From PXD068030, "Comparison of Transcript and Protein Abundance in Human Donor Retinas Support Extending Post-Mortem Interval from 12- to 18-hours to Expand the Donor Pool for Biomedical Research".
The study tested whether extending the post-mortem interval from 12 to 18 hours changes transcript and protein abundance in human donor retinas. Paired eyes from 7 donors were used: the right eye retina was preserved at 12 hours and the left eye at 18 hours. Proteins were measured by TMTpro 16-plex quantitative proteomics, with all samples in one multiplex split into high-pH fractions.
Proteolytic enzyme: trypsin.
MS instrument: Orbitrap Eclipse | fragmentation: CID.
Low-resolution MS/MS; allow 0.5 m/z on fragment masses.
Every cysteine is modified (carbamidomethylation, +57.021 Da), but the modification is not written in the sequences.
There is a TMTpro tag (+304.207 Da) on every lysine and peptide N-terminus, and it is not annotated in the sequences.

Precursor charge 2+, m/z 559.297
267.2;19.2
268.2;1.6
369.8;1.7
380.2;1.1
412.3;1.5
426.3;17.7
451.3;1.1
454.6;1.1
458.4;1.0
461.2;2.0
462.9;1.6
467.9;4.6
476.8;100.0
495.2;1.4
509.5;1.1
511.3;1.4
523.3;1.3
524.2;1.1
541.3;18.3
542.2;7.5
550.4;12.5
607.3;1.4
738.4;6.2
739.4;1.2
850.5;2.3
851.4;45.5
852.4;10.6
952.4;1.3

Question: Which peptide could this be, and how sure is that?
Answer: SSQMITF, probability 0.99

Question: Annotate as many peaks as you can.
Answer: 267.2: y_2; 380.2: y_3; 461.2: b_2-H2O; 550.4: parent-H2O++; 738.4: b_4; 739.4: b_4 M+1; 851.4: b_5; 852.4: b_5 M+1

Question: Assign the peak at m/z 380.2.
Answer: The peak at m/z 380.2 is y_3: the last 3 residues (ITF), charge 1+.

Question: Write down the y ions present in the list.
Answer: y2 and y3.